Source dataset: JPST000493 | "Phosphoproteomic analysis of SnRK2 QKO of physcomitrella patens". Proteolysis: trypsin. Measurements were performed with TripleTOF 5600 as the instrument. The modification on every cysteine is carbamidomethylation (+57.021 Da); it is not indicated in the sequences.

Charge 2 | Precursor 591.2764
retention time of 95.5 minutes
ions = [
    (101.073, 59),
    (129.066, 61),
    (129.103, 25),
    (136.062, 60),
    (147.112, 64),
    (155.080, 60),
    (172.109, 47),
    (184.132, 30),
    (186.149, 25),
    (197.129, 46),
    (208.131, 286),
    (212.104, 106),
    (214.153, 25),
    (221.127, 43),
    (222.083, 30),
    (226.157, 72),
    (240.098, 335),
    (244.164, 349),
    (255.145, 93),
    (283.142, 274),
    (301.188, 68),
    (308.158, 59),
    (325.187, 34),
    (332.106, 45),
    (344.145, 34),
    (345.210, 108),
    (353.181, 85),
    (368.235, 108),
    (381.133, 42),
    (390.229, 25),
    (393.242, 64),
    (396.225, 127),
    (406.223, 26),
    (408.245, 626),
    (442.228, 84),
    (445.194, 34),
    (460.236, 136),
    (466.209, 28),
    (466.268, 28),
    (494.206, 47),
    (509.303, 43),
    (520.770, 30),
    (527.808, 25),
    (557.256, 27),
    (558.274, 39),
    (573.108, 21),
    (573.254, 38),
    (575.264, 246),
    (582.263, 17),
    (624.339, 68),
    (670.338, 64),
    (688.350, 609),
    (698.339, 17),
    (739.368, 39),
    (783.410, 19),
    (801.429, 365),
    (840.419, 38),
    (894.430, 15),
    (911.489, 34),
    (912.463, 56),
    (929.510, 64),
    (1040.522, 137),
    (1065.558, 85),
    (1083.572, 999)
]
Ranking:
#1 AT[+79.9663]QIIDDTPK (99%)
Modified residues: phosphorylation on T2; Theoretical neutral mass: 1180.5377 Da; Explained intensity: 43%; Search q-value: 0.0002; Measured neutral mass: 1180.538 Da; Residues the ladder does not order: A1-Q3
Identified fragments: 147.112 -> y1, 244.164 -> y2, 345.210 -> y3, 460.236 -> y4, 575.264 -> y5, 688.350 -> y6, 801.429 -> y7, 494.206 -> b4, 129.103 -> y1-18, 442.228 -> y4-18, 557.256 -> y5-18, 670.338 -> y6-18, 783.410 -> y7-18, 911.489 -> y8-18, 912.463 -> y8-17, 155.080 -> b2-98, 283.142 -> b3-98, 396.225 -> b4-98, 509.303 -> b5-98, 624.339 -> b6-98, 739.368 -> b7-98, 840.419 -> b8-98, 582.263 -> prec-18^2, 332.106 -> int(DDT), 344.145 -> int(IDD)